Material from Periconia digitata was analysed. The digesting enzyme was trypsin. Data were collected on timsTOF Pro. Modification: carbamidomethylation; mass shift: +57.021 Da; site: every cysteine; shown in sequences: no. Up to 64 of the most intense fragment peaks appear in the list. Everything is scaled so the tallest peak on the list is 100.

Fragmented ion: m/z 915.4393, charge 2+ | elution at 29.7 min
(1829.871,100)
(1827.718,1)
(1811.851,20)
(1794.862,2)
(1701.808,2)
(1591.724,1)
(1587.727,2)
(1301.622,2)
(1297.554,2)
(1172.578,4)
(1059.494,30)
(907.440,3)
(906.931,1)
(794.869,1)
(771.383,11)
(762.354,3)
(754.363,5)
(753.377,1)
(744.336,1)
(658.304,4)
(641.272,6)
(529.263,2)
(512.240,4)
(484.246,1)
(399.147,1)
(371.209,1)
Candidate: QLTGEELPAELTEDER
Assignment confidence: good, 90%
Calculated mass: 1828.8691 Da; Intensity explained: 84%; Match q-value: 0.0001; From protein: BHLH domain-containing protein (PDIGIT_LOCUS1072, A0A9W4U2U4); Location: 451-466; Taxon: Periconia digitata; Precursor neutral mass: 1828.864 Da
Fragment matches: 1829.871: precursor | 1059.494: y9 | 771.383: b7 | 641.272: b6-17 | 754.363: b7-17 | 658.304: b6 | 1172.578: y10 | 512.240: b5-17 | 762.354: y6 | 1301.622: y11 | 1701.808: y15 | 529.263: b5 | 753.377: b7-18 | 906.931: precursor-17^2 | 744.336: y13^2 | 794.869: y14^2